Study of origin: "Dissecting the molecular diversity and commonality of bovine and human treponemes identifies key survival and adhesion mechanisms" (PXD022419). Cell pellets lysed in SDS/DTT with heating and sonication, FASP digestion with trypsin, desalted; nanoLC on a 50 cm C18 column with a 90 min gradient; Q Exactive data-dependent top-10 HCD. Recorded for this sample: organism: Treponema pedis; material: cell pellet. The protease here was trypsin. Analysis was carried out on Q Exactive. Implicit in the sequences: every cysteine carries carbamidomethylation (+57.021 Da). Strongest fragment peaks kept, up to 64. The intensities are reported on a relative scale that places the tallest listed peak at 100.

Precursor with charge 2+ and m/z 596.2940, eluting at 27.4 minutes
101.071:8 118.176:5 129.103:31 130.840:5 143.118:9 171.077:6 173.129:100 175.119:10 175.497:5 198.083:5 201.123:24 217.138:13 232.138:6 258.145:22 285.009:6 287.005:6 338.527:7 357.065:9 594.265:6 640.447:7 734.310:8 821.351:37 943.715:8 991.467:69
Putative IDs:
* TVGISNECVGR	99%
Precursor error: +1.7 ppm; Explained intensity: 65%; Bond coverage: 5 of 10; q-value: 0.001; Order not shown by the fragments: T1-V2, S5-V9
Labelled peaks: a2 at 173.129 | y1 at 175.119 | b2 at 201.123 | y2 at 232.138 | b3 at 258.145 | y7 at 821.351 | y9 at 991.467